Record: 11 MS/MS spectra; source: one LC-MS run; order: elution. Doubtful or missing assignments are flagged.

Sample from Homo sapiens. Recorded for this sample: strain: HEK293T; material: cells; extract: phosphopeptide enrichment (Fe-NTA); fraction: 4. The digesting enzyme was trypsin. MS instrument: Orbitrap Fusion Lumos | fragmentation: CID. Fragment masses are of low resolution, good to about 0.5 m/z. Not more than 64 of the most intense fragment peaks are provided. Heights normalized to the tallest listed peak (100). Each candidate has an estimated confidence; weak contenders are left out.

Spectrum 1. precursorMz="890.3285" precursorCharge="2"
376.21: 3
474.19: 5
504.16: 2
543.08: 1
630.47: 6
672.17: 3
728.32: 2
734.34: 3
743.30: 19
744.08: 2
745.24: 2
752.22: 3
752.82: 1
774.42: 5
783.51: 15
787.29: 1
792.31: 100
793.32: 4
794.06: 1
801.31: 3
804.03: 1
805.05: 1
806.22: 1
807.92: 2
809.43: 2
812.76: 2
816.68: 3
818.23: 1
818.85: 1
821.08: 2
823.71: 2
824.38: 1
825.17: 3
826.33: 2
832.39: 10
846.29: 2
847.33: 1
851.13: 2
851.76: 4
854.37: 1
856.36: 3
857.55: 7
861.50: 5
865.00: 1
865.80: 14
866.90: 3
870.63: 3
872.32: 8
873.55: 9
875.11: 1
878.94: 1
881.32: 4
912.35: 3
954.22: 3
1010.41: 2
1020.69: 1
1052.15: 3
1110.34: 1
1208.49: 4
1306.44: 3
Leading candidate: (tmt)-EDS(ph)ES(ph)DGS(ph)QK(tmt) (0.90)
Chemical formula: C56[13C]8H107N14[15N]2O36P3
Bonds covered: 4 of 9
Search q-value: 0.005
Residues the ladder does not order: E1-D2, S3-D6, G7-S8
Interpreted peaks: 376.21 [y1], 474.19 [b2], 504.16 [y2], 543.08 [b3-H3PO4], 630.47 [y4-H3PO4], 672.17 [b4-H3PO4], 745.24 [y5-H3PO4], 752.22 [b4-H2O], 881.32 [p-H2O++], 912.35 [y6-H3PO4], 954.22 [b6-H3PO4], 1052.15 [b6], 1208.49 [y8-H3PO4]

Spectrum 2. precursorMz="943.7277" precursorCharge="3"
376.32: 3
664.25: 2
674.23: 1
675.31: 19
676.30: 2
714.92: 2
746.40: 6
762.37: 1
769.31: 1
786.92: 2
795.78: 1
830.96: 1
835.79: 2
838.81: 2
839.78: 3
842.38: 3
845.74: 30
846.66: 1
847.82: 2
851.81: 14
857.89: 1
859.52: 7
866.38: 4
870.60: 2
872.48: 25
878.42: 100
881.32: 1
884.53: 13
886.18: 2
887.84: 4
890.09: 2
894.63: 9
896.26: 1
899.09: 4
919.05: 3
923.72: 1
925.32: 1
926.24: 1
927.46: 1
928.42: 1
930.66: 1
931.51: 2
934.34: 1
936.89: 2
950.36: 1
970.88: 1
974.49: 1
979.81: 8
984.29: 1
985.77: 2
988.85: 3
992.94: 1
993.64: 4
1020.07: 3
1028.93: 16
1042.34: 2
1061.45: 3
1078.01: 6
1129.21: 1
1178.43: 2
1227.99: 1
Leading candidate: (tmt)-QRGS(ph)ET(ph)GS(ph)ETHESDLAPSDK(tmt) (0.40); (tmt)-QRGS(ph)ETGS(ph)ET(ph)HESDLAPSDK(tmt) (0.30); (tmt)-QRGS(ph)ET(ph)GSET(ph)HESDLAPSDK(tmt) (0.10); (tmt)-QRGSET(ph)GS(ph)ET(ph)HESDLAPSDK(tmt) (0.10)
Interpreted peaks, taking the likeliest candidate: 376.32 [y1], 675.31 [y4], 676.30 [y4 iso1], 714.92 [y11++], 746.40 [y5], 835.79 [b12-H3PO4++], 859.52 [y6], 884.53 [b12++], 985.77 [b14++], 993.64 [b15-H3PO4++], 1028.93 [b16-H3PO4++], 1042.34 [b15++], 1061.45 [y8], 1178.43 [b19-H3PO4++]

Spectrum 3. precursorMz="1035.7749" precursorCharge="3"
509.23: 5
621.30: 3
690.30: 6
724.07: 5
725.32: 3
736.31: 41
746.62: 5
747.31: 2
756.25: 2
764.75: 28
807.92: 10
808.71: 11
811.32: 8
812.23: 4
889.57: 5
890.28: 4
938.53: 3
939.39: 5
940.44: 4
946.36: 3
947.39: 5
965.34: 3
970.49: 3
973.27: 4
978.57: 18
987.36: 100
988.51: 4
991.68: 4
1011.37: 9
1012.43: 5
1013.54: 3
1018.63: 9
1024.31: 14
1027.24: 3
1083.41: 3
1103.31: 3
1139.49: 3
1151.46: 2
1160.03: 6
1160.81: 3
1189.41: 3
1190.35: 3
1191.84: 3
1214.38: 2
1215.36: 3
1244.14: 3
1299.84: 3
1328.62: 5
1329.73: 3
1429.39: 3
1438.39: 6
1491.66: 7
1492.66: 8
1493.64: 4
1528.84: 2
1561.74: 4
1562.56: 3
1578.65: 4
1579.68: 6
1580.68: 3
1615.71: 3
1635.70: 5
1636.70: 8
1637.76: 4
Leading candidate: (tmt)-NYNS(ph)PGSGQNYSGPPSSYQSSQGGYGR (0.95); (tmt)-NYNSPGS(ph)GQNYSGPPSSYQSSQGGYGR (0.05)
Chemical formula: C125[13C]4H187N37[15N]O50P
Bonds covered: 9 of 26
Cleavage: one end was not made by the enzyme
Residues the ladder does not order: N1-N3, S4-Q9, P14-Y18, S20-Q22, G23-R27
Interpreted peaks, taking the likeliest candidate: 509.23 [y5], 621.30 [b3], 690.30 [b4-H3PO4], 736.31 [y14++], 764.75 [y15++], 807.92 [y16++], 811.32 [y8], 812.23 [y8 iso1], 889.57 [y17++], 939.39 [y9], 946.36 [y18++], 1011.37 [b7-H2O], 1328.62 [b10], 1329.73 [b10 iso1], 1491.66 [b11], 1492.66 [b11 iso1], 1578.65 [b12], 1635.70 [b13]

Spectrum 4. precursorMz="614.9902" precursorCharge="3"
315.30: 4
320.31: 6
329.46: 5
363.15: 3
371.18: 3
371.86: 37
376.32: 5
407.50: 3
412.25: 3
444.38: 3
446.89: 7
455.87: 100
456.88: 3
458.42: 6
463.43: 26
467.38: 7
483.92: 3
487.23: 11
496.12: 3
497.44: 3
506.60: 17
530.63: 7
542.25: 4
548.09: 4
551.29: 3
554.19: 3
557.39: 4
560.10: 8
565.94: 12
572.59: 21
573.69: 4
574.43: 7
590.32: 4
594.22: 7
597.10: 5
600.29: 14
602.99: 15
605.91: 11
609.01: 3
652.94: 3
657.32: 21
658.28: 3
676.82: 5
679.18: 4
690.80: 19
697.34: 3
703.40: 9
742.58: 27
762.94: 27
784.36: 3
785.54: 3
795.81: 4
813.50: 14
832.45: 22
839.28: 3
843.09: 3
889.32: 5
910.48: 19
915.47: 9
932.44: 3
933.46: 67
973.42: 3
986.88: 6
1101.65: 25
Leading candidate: (tmt)-PC(cam)SEETPAIS(-h2o)PSK(tmt) (0.90)
Chemical formula: C74[13C]8H133N17[15N]2O26S
Bonds covered: 9 of 12
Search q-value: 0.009
Residues the ladder does not order: P1-C2, I9-P11
Interpreted peaks: 371.86 [y5++], 376.32 [y1], 407.50 [y6++], 455.87 [y7++], 463.43 [y2], 467.38 [b6++], 487.23 [b2], 506.60 [y8++], 574.43 [b3], 690.80 [b11++], 703.40 [b4], 742.58 [y5], 813.50 [y6], 832.45 [b5], 910.48 [y7], 915.47 [b6-H2O], 933.46 [b6], 1101.65 [b8]

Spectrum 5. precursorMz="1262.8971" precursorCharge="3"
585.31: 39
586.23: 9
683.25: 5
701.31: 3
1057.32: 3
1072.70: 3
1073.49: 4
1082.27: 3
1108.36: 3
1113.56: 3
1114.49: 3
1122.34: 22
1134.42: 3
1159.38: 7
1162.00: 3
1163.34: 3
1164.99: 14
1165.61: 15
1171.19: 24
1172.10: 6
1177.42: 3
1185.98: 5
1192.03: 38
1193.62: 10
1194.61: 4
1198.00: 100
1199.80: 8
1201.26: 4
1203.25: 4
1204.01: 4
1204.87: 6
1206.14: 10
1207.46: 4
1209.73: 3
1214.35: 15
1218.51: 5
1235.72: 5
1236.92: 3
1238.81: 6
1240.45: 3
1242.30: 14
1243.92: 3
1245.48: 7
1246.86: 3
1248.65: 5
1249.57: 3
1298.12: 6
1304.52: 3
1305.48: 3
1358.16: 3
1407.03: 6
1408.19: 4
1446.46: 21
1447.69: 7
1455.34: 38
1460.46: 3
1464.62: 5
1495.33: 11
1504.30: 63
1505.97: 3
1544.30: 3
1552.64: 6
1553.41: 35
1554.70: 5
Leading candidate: (tmt)-QSGT(ph)PPGMGAPGVPGAAGVGGAGGREPS(ph)TAS(ph)GGGQLNR (0.25); (tmt)-QSGT(ph)PPGMGAPGVPGAAGVGGAGGREPS(ph)T(ph)ASGGGQLNR (0.15); (tmt)-QSGT(ph)PPGMGAPGVPGAAGVGGAGGREPST(ph)AS(ph)GGGQLNR (0.15); (tmt)-QS(ph)GTPPGMGAPGVPGAAGVGGAGGREPS(ph)TAS(ph)GGGQLNR (0.15); other (0.30)
Interpreted peaks, taking the likeliest candidate: 585.31 [b4-H3PO4], 586.23 [b4-H3PO4 iso1], 701.31 [y7], 1073.49 [y24-H3PO4++], 1122.34 [b9 or y24++], 1171.19 [y25++], 1177.42 [b25++], 1199.80 [y27-H3PO4++], 1207.46 [y11], 1242.30 [b26++], 1304.52 [y12], 1305.48 [y12 iso1], 1446.46 [b13], 1455.34 [y32++ or y33-H3PO4++], 1504.30 [y33++], 1552.64 [y34++]

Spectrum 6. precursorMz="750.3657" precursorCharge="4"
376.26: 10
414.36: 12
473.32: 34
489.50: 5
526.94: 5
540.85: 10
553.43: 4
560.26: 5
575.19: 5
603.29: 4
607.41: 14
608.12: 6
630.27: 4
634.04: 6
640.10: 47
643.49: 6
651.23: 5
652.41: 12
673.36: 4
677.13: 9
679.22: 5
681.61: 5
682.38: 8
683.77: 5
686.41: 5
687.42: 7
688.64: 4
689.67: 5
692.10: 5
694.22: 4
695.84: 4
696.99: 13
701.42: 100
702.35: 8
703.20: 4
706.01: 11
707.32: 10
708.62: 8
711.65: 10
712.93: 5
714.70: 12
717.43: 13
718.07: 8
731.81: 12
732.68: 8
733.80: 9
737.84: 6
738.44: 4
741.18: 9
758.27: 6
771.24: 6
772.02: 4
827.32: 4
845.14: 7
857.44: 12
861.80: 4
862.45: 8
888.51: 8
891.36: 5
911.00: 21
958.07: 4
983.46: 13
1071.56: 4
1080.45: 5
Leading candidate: (tmt)-GSLAEAVGS(ph)PPPAAT(ph)PTPT(ph)PPTRK(tmt) (0.70); (tmt)-GSLAEAVGS(ph)PPPAAT(ph)PT(ph)PTPPTRK(tmt) (0.15); (tmt)-GSLAEAVGS(ph)PPPAATPT(ph)PT(ph)PPTRK(tmt) (0.10)
Interpreted peaks, taking the likeliest candidate: 376.26 [y1], 414.36 [y5++], 640.10 [y15+++], 652.41 [y9++], 673.36 [b13-H3PO4++], 687.42 [b5], 714.70 [y17+++], 857.44 [b7], 862.45 [y13++], 911.00 [y14++], 983.46 [b9-H3PO4], 1071.56 [y17++]

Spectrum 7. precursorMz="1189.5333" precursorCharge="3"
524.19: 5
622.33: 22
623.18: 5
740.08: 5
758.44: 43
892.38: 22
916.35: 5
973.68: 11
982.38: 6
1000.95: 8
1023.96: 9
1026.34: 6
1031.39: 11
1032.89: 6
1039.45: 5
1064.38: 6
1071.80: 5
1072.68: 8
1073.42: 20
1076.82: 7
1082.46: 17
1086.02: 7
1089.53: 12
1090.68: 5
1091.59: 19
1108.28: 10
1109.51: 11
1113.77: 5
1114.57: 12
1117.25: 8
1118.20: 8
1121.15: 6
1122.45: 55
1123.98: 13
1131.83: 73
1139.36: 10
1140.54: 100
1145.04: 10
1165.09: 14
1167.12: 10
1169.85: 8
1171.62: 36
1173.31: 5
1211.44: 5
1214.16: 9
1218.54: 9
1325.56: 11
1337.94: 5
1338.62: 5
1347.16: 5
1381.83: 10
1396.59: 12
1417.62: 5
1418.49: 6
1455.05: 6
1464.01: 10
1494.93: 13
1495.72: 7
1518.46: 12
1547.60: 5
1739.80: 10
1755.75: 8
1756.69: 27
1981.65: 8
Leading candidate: (tmt)-AYDGAGQPSAAYLSM(ox)SQGAVANANST(ph)PPPYER (0.60); (tmt)-AYDGAGQPSAAYLSM(ox)SQGAVANANS(ph)TPPPYER (0.30)
Interpreted peaks, taking the likeliest candidate: 758.44 [y6], 892.38 [b7], 1000.95 [b18++], 1026.34 [y8], 1086.02 [b20++], 1122.45 [y9-H2O], 1140.54 [y9], 1211.44 [y10], 1214.16 [b23++], 1218.54 [b11], 1325.56 [y11], 1381.83 [y27-H3PO4++ or b12], 1396.59 [y12], 1494.93 [y29++]

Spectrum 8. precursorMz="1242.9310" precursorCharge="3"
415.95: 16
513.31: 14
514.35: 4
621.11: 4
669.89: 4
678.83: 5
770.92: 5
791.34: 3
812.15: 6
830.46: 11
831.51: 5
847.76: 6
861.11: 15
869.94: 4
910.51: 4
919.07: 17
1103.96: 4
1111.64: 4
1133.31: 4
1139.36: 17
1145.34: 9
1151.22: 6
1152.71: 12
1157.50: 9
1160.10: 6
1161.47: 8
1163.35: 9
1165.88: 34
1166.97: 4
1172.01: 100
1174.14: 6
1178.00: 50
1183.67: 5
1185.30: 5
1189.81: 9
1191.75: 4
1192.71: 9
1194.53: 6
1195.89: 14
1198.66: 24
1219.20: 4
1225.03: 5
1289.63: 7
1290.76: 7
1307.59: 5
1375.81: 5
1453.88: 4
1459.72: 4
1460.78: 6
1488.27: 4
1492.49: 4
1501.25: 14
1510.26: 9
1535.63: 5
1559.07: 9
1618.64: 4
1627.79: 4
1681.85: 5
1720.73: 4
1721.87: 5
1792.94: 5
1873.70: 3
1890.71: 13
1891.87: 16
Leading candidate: (tmt)-TLS(ph)PTPASATAPTSQGIPTS(ph)DEEST(ph)PK(tmt)K(tmt) (0.40); (tmt)-TLS(ph)PTPASATAPTSQGIPT(ph)SDEEST(ph)PK(tmt)K(tmt) (0.20); (tmt)-TLS(ph)PTPASATAPTSQGIPTSDEES(ph)T(ph)PK(tmt)K(tmt) (0.15); (tmt)-TLS(ph)PTPASATAPTSQGIPT(ph)SDEES(ph)TPK(tmt)K(tmt) (0.05); other (0.20)
Interpreted peaks, taking the likeliest candidate: 415.95 [y3++], 513.31 [b3-H3PO4], 514.35 [b3-H3PO4 iso1], 678.83 [y7++], 770.92 [y9-H3PO4++], 791.34 [b5-H2O], 812.15 [b15-H3PO4++], 830.46 [y3], 831.51 [y3 iso1], 861.11 [b15++], 869.94 [y11-H3PO4++], 919.07 [y11++], 1111.64 [y15++], 1289.63 [b11-H2O], 1307.59 [b11], 1375.81 [y21++], 1453.88 [y8-H2O], 1459.72 [y23++], 1501.25 [y24-H2O++], 1510.26 [y24++], 1559.07 [y25++], 1720.73 [b15], 1721.87 [y10-H2O], 1792.94 [b17-H3PO4], 1890.71 [b17], 1891.87 [b17 iso1]

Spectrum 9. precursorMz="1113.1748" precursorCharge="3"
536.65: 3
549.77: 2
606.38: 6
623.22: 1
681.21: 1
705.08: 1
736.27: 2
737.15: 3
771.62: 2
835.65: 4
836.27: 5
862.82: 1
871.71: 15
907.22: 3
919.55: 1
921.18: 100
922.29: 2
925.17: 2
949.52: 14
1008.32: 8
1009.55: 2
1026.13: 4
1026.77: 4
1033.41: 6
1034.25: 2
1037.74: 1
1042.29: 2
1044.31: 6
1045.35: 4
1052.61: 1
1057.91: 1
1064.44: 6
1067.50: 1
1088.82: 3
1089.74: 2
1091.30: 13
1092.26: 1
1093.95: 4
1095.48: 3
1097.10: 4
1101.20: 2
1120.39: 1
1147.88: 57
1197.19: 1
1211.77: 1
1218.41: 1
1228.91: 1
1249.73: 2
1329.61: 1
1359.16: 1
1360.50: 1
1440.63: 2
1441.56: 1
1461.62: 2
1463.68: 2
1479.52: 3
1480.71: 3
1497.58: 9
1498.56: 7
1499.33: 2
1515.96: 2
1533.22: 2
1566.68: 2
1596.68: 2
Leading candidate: (tmt)-YTELPHGAISEDQAVGPADIPC(triox)DSTGQTST (0.85); other (0.15)
Chemical formula: C136[13C]4H218N35[15N]O56S
Bonds covered: 7 of 29
Residues the ladder does not order: Y1-A8, I9-A14, P17-A18, P21-T30
Interpreted peaks: 549.77 [b8++], 871.71 [b14++], 921.18 [b15++], 949.52 [b16++], 1033.41 [b18++], 1044.31 [y10], 1045.35 [y10 iso1], 1091.30 [b19++], 1147.88 [b20++], 1479.52 [y15-H2O], 1480.71 [y15-H2O iso1], 1497.58 [y15], 1498.56 [y15 iso1], 1596.68 [y16]

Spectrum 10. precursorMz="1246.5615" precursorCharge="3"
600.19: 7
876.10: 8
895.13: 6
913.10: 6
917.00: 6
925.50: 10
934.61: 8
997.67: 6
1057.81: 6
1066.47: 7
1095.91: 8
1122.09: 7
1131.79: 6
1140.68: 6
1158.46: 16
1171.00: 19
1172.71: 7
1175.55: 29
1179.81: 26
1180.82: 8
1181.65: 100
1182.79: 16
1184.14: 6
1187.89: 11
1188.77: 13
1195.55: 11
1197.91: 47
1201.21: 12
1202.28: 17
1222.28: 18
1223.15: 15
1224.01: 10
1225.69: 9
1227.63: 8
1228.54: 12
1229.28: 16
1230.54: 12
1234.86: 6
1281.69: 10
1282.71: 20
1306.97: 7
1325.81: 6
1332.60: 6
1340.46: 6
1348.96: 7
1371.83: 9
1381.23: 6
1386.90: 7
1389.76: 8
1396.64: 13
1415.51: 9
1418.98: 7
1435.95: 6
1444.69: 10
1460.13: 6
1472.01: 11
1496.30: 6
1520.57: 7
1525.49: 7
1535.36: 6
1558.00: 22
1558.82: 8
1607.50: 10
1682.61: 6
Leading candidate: (tmt)-TEAS(ph)PESMLS(ph)PSHGSNPIEDPLEAETQHK(tmt) isolated at M+1 (0.25); (tmt)-TEAS(ph)PES(ph)MLSPSHGSNPIEDPLEAETQHK(tmt) isolated at M+1 (0.15); (tmt)-TEASPESMLS(ph)PS(ph)HGSNPIEDPLEAETQHK(tmt) isolated at M+1 (0.15); (tmt)-TEASPESMLS(ph)PSHGS(ph)NPIEDPLEAETQHK(tmt) isolated at M+1 (0.10); other (0.35)
Interpreted peaks, taking the likeliest candidate: 600.19 [b4-H3PO4], 925.50 [y14++ or y6-NH3], 997.67 [y16++], 1122.09 [b19-H3PO4++], 1158.46 [y19++], 1171.00 [b19++], 1179.81 [b20-H3PO4++], 1281.69 [y9], 1348.96 [b23-H3PO4++], 1396.64 [y10], 1472.01 [y24++]

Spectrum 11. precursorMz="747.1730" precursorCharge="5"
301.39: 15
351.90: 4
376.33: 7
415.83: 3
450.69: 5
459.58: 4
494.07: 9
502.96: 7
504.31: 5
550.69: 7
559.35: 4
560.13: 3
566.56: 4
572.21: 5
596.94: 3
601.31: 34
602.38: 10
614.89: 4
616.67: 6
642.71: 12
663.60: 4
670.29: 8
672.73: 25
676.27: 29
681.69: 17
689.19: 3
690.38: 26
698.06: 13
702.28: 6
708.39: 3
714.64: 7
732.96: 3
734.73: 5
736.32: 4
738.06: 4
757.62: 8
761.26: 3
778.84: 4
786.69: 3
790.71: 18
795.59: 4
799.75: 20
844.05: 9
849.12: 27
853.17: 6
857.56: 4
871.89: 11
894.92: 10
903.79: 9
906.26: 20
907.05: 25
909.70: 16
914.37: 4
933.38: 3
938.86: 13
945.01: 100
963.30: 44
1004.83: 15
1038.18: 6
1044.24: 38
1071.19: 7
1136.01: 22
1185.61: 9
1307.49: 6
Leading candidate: (tmt)-IEK(tmt)LS(ph)DDEEVDITDEVDELSSQTPQK(tmt) isolated at M+2 (0.99)
Chemical formula: C147[13C]12H261N33[15N]3O63P
Bonds covered: 12 of 25
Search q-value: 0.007
Residues the ladder does not order: I1-D7, E8-V10, D11-I12, E15-V16, D17-E18, S20-Q22
Interpreted peaks: 301.39 [y3++], 351.90 [y4++], 376.33 [y1], 502.96 [y7++], 504.31 [y2], 559.35 [y8++], 601.31 [y3], 602.38 [y3 iso1], 670.29 [b7++], 681.69 [y10++], 702.28 [y4], 795.59 [y12++], 799.75 [b9++ or b10-H3PO4++], 844.05 [y13-H2O++], 849.12 [b10++], 853.17 [y13++], 857.56 [b11-H3PO4++], 894.92 [y14-NH3++ or y14-H2O++], 903.79 [y14++], 963.30 [b12++], 1071.19 [b14++], 1136.01 [b16-H3PO4++ or b15++]